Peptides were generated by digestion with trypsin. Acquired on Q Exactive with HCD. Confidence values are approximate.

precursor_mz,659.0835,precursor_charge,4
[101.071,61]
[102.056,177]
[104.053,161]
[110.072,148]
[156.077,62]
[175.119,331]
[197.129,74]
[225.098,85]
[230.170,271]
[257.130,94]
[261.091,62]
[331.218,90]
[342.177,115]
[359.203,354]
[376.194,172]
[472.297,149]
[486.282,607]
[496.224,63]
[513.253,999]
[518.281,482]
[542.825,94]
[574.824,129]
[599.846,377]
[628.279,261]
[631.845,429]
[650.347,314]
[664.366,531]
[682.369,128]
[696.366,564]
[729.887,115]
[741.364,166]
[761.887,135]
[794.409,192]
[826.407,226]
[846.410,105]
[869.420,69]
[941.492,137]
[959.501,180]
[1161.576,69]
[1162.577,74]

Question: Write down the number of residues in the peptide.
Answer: A total of 18 residues.

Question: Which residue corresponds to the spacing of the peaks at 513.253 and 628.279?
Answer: A gap of 115.026 fits asparagine (N) with deamidation, residue mass 115.027.

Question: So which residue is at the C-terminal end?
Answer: Arginine, symbol R.

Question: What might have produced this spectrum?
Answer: [TMT6plex]-K[TMT6plex]M[Oxidation]EGDLNEMEIQLN[Deamidated]HSNR (confidence 99%)

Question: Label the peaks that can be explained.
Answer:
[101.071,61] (immonium Q)
[102.056,177] (immonium E)
[104.053,161] (immonium M)
[110.072,148] (immonium H)
[156.077,62] (unknown)
[175.119,331] (y1)
[197.129,74] (unknown)
[225.098,85] (internal HS)
[230.170,271] (intact tag)
[257.130,94] (y4²⁺)
[261.091,62] (internal EM)
[331.218,90] (unknown)
[342.177,115] (unknown)
[359.203,354] (unknown)
[376.194,172] (y3)
[472.297,149] (unknown)
[486.282,607] (unknown)
[496.224,63] (y4-NH3)
[513.253,999] (y4)
[518.281,482] (b5²⁺)
[542.825,94] (unknown)
[574.824,129] (b6²⁺)
[599.846,377] (unknown)
[628.279,261] (y5)
[631.845,429] (b7²⁺)
[650.347,314] (unknown)
[664.366,531] (unknown)
[682.369,128] (unknown)
[696.366,564] (b8²⁺)
[729.887,115] (unknown)
[741.364,166] (y6)
[761.887,135] (b9²⁺)
[794.409,192] (unknown)
[826.407,226] (b10²⁺)
[846.410,105] (unknown)
[869.420,69] (y7)
[941.492,137] (unknown)
[959.501,180] (unknown)
[1161.576,69] (unknown)
[1162.577,74] (unknown)

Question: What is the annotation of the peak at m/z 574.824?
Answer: m/z 574.824 = b6²⁺; the first 6 residues (KMEGDL), charge 2+.

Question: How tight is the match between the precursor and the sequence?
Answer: The theoretical m/z is 659.0820, which gives an error of +2.2 ppm.

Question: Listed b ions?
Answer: b5, b6, b7, b8, b9 and b10.